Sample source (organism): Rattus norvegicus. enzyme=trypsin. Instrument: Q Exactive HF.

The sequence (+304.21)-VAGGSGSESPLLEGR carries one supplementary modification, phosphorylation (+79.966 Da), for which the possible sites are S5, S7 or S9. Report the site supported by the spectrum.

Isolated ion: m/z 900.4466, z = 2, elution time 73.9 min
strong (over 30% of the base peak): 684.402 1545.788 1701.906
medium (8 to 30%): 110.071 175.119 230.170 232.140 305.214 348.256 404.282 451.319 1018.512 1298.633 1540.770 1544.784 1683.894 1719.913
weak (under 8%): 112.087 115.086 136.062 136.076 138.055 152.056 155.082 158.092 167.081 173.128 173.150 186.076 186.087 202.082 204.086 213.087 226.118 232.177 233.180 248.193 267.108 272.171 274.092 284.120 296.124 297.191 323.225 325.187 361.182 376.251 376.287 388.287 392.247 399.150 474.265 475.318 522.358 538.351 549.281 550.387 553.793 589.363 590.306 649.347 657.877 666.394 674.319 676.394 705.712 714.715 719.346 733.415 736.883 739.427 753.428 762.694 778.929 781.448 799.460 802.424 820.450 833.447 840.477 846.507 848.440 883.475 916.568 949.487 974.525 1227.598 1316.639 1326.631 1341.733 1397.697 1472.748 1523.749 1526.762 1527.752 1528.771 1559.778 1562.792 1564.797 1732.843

With the modification at S9, the peptide reads (+304.21)-VAGGSGSES(+79.97)PLLEGR. Placement on S9 fits b7 at 820.450 and b8 at 949.487; placement on S7 does not. Modification at S9 explains b5 at 676.394, b6 at 733.415 and b8 at 949.487; modification at S5 does not.

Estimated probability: 99%
Ion assignments:
175.119,y1
232.140,y2
361.182,y3
474.265,y4
684.402,y6
404.282,b1
475.318,b2
589.363,b4
676.394,b5
733.415,b6
820.450,b7
949.487,b8
1326.631,b11
158.092,y1-17
666.394,y6-18
753.428,y7-98
1227.598,y13-98
1298.633,y14-98
1018.512,b9-98
1341.733,b12-98
376.287,a1
186.087,int AGG
202.082,int GGS
112.087,immonium R-17
305.214,whole tag